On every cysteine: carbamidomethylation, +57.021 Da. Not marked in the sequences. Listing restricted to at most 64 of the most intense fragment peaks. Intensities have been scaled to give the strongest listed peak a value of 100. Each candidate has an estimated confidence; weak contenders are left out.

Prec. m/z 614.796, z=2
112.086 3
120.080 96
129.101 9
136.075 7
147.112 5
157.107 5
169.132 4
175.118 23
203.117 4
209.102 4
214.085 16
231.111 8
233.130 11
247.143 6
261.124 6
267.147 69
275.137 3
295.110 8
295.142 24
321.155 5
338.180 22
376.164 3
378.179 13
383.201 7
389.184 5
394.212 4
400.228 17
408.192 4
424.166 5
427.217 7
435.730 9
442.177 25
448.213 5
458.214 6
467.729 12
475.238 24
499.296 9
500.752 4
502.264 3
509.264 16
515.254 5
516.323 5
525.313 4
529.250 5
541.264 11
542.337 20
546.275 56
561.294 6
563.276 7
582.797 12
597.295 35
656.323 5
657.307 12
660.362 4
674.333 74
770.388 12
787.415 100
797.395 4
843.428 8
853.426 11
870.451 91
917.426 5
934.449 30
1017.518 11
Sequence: FFM(+15.99)LQAHYR (prob. 99%)
Mods: oxidation on M3
Formula: C58H81N15O13S
Intensity explained: 79%
Cleavages seen: 8 of 8
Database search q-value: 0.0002
Protein: Cysteine--tRNA ligase (cysS, A5FHM5)
Protein positions: 320-328
Order taken from the database: none
Annotation:
112.086 3 immonium R-NH3
120.080 96 immonium F
129.101 9 none
136.075 7 immonium Y
147.112 5 none
157.107 5 y(1)-H2O
169.132 4 none
175.118 23 y(1)
203.117 4 none
209.102 4 int(AH)
214.085 16 none
231.111 8 none
233.130 11 int(M(+15.99)L-CO)
247.143 6 none
261.124 6 int(M(+15.99)L)
267.147 69 a(2)
275.137 3 none
295.110 8 int(FM(+15.99))
295.142 24 b(2)
321.155 5 y(2)-NH3
338.180 22 y(2)
376.164 3 none
378.179 13 b(3)-CH4SO
383.201 7 none
389.184 5 int(M(+15.99)LQ)
394.212 4 y(6)²⁺
400.228 17 none
408.192 4 int(FM(+15.99)L)
424.166 5 b(3)-H2O
427.217 7 none
435.730 9 y(7)-CH4SO²⁺
442.177 25 b(3)
448.213 5 none
458.214 6 y(3)-NH3
467.729 12 y(7)²⁺
475.238 24 y(3)
499.296 9 none
500.752 4 none
502.264 3 none
509.264 16 y(8)-CH4SO²⁺
515.254 5 none
516.323 5 none
525.313 4 none
529.250 5 y(4)-NH3
541.264 11 y(8)²⁺
542.337 20 none
546.275 56 y(4)
561.294 6 none
563.276 7 none
582.797 12 parent-CH4SO²⁺
597.295 35 none
656.323 5 none
657.307 12 y(5)-NH3
660.362 4 none
674.333 74 y(5)
770.388 12 y(6)-NH3
787.415 100 y(6)
797.395 4 none
843.428 8 none
853.426 11 none
870.451 91 y(7)-CH4SO
917.426 5 y(7)-NH3
934.449 30 y(7)
1017.518 11 y(8)-CH4SO

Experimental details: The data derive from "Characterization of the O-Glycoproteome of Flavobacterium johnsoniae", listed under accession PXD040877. Sampled organism(s): Flavobacterium johnsoniae UW101. Conditions of this sample: strain: UW101; material: soluble fraction; extract: SDS-PAGE gel bands, trypsin digest. The protease used was trypsin. Instrument = Orbitrap Fusion Lumos.